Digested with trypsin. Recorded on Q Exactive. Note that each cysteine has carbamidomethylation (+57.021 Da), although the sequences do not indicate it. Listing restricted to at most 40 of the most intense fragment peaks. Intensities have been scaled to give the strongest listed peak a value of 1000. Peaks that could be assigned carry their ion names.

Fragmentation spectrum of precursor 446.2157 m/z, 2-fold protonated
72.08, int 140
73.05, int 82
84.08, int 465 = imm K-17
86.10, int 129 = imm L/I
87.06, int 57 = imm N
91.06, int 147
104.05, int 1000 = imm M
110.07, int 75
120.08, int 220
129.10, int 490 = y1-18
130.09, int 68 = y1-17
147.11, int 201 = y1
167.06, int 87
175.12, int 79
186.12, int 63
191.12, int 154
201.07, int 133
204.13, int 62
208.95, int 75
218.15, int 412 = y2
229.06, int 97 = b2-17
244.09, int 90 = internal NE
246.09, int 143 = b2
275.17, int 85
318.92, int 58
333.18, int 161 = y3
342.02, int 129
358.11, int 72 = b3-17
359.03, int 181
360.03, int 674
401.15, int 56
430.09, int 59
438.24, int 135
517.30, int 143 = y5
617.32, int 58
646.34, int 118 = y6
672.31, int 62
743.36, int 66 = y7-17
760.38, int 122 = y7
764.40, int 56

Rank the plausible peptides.
- MNEALDAK, 99%

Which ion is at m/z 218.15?
m/z: 218.15 | Ion: y2 | Description: the last 2 residues (AK), charge 1+

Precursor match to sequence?
The error is +0.1 ppm relative to the theoretical m/z of 446.2157.